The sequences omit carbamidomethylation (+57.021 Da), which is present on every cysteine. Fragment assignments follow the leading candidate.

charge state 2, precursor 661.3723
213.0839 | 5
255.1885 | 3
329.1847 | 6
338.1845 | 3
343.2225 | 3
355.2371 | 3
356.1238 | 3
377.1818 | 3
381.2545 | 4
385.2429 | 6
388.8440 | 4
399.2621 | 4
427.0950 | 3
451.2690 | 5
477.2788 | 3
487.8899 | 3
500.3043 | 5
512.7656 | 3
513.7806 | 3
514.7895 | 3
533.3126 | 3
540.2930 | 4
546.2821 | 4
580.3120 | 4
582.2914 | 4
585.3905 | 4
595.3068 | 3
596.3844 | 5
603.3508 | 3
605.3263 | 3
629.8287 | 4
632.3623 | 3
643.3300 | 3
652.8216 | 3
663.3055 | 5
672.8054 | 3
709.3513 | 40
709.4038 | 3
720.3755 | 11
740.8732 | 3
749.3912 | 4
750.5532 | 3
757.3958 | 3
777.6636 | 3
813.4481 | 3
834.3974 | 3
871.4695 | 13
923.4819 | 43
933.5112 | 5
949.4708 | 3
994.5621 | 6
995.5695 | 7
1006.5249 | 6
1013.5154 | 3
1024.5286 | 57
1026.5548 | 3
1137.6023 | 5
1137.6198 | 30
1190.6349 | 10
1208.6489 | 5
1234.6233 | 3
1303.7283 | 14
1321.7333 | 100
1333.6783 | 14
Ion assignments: y2 at 338.1845, b4-H2O at 381.2545, b4 at 399.2621, y3 at 451.2690, internal AITK[+86.0368] at 500.3043, y7(2+) at 512.7656, y4 at 580.3120, y5 at 709.3513, b7 at 871.4695, y6 at 923.4819, y7-H2O at 1006.5249, y7 at 1024.5286, y8 at 1137.6198, y9-H2O at 1190.6349, y9 at 1208.6489, precursor at 1321.7333
Assignment: LAITK[+86.0368]EELYR
Certainty: 0.90
Lower-ranked matches: n/a
Elemental formula: C60H100N14O19 | Calculated mass: 1320.7289 Da | Precursor mass error: +0.9 ppm | Explained intensity: 62% | Cleavages seen: 8 of 9 | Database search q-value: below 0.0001 | Protein match: ADP-ribosylation factor-like protein 5B (Arl5b, Q9D4P0) | Protein positions: 99-108 | Measured neutral mass: 1320.730 Da

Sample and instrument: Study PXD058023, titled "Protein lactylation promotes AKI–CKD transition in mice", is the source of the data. The sample originates from Mus musculus. Recorded for this sample: material: kidney. Protease for the digest: trypsin. The peptides were measured on timsTOF Pro. Where isotope peaks gave a fragment's charge, it was converted to its singly charged m/z.